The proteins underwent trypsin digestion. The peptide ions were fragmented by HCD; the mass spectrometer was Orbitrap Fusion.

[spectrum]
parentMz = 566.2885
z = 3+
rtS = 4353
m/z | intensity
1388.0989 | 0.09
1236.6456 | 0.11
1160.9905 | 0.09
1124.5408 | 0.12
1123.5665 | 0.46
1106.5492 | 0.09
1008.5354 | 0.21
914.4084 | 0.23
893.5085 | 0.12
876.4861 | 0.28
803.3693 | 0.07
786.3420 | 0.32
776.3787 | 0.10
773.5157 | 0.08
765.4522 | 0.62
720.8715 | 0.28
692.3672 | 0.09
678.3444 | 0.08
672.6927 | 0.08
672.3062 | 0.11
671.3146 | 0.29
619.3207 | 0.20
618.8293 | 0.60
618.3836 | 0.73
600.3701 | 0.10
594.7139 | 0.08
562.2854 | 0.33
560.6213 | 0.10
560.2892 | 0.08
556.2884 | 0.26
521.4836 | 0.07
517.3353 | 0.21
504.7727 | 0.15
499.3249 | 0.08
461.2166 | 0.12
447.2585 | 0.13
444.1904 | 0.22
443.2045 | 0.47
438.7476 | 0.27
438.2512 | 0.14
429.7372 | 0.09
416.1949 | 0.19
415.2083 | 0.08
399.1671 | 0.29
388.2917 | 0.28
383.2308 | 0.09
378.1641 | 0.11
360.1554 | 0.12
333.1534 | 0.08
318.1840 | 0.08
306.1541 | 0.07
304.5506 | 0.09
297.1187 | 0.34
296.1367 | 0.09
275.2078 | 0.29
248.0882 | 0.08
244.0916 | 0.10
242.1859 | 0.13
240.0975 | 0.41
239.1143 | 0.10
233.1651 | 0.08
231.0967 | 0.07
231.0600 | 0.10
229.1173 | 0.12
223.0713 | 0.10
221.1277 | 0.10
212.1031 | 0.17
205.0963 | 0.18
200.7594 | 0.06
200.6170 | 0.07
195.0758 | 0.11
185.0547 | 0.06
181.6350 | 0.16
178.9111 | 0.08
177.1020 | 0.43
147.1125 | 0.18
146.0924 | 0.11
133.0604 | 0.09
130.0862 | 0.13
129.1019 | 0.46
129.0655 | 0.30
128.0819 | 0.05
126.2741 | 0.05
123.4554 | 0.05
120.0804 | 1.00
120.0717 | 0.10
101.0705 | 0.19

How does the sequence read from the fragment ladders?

Neutral precursor mass: 1695.844 Da, from m/z 566.2885 at charge 3+.

y series from the C-terminal end, starting value H2O + H+ (19.018):
y1 147.1125: +128.0947 = K
y2 275.2078: +128.0953 = K
y3 388.2917: +113.0839 = L/I
y4 517.3353: +129.0436 = E
y5 618.3836: +101.0483 = T
y6 765.4522: +147.0686 = F
y7 893.5085: +128.0563 = Q
y8 1008.5354: +115.0269 = D
y9 1123.5665: +115.0311 = D
y10 1236.6456: +113.0791 = L/I
Last y -> MH+ (whole peptide): 460.21 = a gap that this step does not resolve

Sequence with mass gaps: <gap 460.21>LDDQFTELKK. L stands for leucine or isoleucine, which have the same mass.

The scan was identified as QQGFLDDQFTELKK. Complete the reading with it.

460.21 = QQGF (calculated 460.207)
Peptide mass: 1695.847 Da (calculated).

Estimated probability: 0.99
Assignments: 101.0705: a1 | 120.0804: immonium F | 129.1019: y1-H2O | 130.0862: y1-NH3 | 147.1125: y1 | 177.1020: int. GF-CO | 205.0963: int. GF | 229.1173: int. LD | 231.0600: int. DD | 231.0967: int. TE | 239.1143: b2-H2O | 240.0975: b2-NH3 | 242.1859: int. LK | 244.0916: int. DQ | 275.2078: y2 | 296.1367: b3-H2O | 297.1187: b3-NH3 | 318.1840: int. GFL | 333.1534: int. QGF | 360.1554: int. FTE-H2O | 378.1641: int. FTE | 383.2308: y6++ | 388.2917: y3 | 438.2512: y7-H2O++ | 438.7476: y7-NH3++ | 443.2045: b4-H2O | 444.1904: b4-NH3 | 447.2585: y7++ | 461.2166: b4 | 499.3249: y4-H2O | 504.7727: y8++ | 517.3353: y4 | 556.2884: b5-H2O | 560.2892: parent-H2O+++ | 560.6213: parent-NH3+++ | 562.2854: y9++ | 600.3701: y5-H2O | 618.3836: y5 | 618.8293: y10++ | 671.3146: b6-H2O | 672.3062: b6-NH3 | 692.3672: y11++ | 720.8715: y12++ | 765.4522: y6 | 786.3420: b7-H2O | 876.4861: y7-NH3 | 893.5085: y7 | 914.4084: b8-H2O | 1008.5354: y8 | 1106.5492: y9-NH3 | 1123.5665: y9 | 1236.6456: y10